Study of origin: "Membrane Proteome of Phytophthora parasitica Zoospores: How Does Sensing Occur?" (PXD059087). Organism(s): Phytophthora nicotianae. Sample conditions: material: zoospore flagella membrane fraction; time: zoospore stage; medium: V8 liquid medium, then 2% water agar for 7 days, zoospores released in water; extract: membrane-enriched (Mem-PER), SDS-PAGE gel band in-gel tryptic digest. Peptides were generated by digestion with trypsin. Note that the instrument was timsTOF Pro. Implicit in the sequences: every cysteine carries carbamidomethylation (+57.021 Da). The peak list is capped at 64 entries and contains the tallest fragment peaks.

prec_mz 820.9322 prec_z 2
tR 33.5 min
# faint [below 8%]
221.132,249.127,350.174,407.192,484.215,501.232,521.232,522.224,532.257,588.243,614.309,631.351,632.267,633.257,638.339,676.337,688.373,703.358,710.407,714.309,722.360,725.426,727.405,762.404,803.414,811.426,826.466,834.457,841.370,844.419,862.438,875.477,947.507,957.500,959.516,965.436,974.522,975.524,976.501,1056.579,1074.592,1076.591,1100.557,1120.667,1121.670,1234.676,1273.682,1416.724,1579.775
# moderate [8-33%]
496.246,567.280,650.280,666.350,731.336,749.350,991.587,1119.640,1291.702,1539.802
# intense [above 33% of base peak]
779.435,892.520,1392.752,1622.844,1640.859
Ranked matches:
- TFTGDQVLLVADAYK (confidence 99%)
Chemical formula: C75H117N17O24
Mass error: +2.5 ppm
Bonds covered: 11 of 14
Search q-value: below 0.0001
Order taken from the database: D12-K15
Identified fragments: {"221.132": "a2", "249.127": "b2", "350.174": "b3", "407.192": "b4", "496.246": "y4", "522.224": "b5", "567.280": "y5", "632.267": "b6-H2O", "633.257": "b6-NH3", "650.280": "b6", "666.350": "y6", "688.373": "y13-NH3++", "731.336": "b7-H2O", "749.350": "b7", "762.404": "y7-NH3", "779.435": "y7", "844.419": "b8-H2O", "862.438": "b8", "892.520": "y8", "957.500": "b9-H2O", "975.524": "b9", "991.587": "y9", "1056.579": "b10-H2O", "1074.592": "b10", "1119.640": "y10", "1234.676": "y11", "1273.682": "y12-H2O", "1291.702": "y12", "1392.752": "y13", "1539.802": "y14", "1640.859": "parent"}